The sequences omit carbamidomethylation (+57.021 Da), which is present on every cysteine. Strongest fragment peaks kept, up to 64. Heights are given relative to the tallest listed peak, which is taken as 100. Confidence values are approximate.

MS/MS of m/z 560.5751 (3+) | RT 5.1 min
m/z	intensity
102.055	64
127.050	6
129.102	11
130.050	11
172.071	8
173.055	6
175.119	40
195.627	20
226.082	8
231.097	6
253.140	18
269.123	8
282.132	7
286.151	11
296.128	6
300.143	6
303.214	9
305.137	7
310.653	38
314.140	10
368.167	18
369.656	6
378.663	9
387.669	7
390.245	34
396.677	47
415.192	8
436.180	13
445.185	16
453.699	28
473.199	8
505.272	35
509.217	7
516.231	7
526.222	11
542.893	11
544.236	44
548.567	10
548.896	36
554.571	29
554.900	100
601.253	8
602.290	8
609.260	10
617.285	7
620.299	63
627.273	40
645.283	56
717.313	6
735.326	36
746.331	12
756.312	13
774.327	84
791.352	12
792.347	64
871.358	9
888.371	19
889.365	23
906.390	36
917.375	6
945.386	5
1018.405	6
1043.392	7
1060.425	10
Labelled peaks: y1+ 175.119; y2+ 303.214; y3+ 390.245; y3++ 195.627; y4+ 505.272; y4++ 253.140; y5+ 620.299; y5++ 310.653; y6+ 735.326; y6++ 368.167; y7+ 792.347; y7++ 396.677; y8+ 906.390; y8++ 453.699; b2+ 286.151; b3+ 415.192; b4+ 544.236; b5+ 645.283; b6+ 774.327; b6++ 387.669; b7+ 888.371; b8+ 945.386; b8++ 473.199; b9+ 1060.425; y5-H2O+ 602.290; y6-H2O+ 717.313; y8-NH3+ 889.365; y8-NH3++ 445.185; y9-NH3+ 1018.405; y9-H2O++ 509.217; b2-NH3+ 269.123; b4-H2O+ 526.222; b5-H2O+ 627.273; b5-H2O++ 314.140; b6-H2O+ 756.312; b6-H2O++ 378.663; b7-NH3++ 436.180; b9-NH3+ 1043.392; a1+ 102.055; a5+ 617.285; a6+ 746.331; p-H2O+++ 554.571; p-NH3+++ 554.900; internal-NG 172.071; internal-GD 173.055; internal-ET 231.097
Rank 1: EREETENGDDDSKR [confident]
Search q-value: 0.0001 | Protein: Uncharacterized protein (AXG93_339s1010, A0A176WAW9)

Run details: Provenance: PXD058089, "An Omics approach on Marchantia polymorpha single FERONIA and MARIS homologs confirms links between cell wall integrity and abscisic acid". Taxonomy: Marchantia polymorpha. Sample conditions: run type: fraction series; material: thallus with rhizoids; pooled conditions: Tak-1, Tak-2, Mpfer-1, Mpmri-1; extract: strong cation exchange fractionation; fraction: SCX fraction 6. Protease: trypsin. Measured on Q Exactive Plus (HCD).